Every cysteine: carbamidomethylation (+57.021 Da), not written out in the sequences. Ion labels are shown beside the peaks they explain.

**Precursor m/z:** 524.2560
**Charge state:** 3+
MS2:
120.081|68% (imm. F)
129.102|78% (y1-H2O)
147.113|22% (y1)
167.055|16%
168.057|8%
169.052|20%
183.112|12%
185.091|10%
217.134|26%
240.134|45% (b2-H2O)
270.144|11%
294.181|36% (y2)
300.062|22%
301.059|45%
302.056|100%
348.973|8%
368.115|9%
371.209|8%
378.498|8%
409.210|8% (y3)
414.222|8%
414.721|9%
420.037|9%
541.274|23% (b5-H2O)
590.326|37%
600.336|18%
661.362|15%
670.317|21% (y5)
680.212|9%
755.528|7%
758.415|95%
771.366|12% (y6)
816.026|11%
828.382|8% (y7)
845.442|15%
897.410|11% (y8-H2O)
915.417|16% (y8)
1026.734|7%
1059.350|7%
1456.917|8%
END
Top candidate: EKPFGPSGTFNDFK
Conf.: 99%
PTMs: none
Chemical formula: C73H103N17O22
Cleavages seen: 7 of 13
Neutral mass: 1569.746 Da
Stretches of unproven order: E1-P6, F10-N11

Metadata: Taxonomy: Flavobacterium johnsoniae. Conditions of this sample: strain: CJ1827 (streptomycin-resistant derivative of ATCC 17061); material: cell lysate; medium: Casitone Yeast Extract (CYE); extract: anti-GFP co-immunoprecipitation after DSSO cross-linking. The proteins underwent trypsin digestion. Instrument = Q Exactive Plus. The software merged each recognised isotope cluster into one peak at charge 1.